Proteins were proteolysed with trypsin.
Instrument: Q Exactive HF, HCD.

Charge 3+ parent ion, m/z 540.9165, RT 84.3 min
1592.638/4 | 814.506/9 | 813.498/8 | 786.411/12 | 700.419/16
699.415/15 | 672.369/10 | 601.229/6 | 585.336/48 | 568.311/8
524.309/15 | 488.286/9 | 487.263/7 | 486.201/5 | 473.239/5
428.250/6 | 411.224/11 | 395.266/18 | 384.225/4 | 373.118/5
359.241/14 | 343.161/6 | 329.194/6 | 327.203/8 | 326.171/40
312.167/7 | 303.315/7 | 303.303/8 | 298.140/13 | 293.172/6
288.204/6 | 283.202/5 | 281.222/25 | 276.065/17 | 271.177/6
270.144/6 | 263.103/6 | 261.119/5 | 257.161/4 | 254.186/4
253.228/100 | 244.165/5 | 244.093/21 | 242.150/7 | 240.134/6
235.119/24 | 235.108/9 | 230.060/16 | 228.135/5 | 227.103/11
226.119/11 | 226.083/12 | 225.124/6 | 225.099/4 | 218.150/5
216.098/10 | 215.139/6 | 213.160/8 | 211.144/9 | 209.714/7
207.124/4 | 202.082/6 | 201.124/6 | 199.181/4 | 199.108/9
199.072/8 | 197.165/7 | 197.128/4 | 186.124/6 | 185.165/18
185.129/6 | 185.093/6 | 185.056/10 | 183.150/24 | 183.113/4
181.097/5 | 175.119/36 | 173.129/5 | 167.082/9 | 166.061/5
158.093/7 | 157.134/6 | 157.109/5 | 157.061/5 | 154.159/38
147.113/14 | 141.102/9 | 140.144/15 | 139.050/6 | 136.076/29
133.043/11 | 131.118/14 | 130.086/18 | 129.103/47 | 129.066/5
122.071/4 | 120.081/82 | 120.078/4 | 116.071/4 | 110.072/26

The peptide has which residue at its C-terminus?
Arginine (R).

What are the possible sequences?
1. C(+57.02)DPIDFSNSPEALR - near certain

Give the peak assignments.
{"F immonium": 120.08, "a1": 133.04, "y1-H2O": 157.11, "y1-NH3": 158.09, "y1": 175.12, "y2-NH3": 271.18, "b2": 276.07, "y2": 288.20, "y5²⁺": 293.17, "int PEA": 298.14, "int DPI": 326.17, "y3": 359.24, "b3": 373.12, "int PEAL": 411.22, "int PIDF": 473.24, "b4": 486.20, "y4": 488.29, "y5-NH3": 568.31, "y5": 585.34, "b5": 601.23, "y6": 672.37, "y7": 786.41}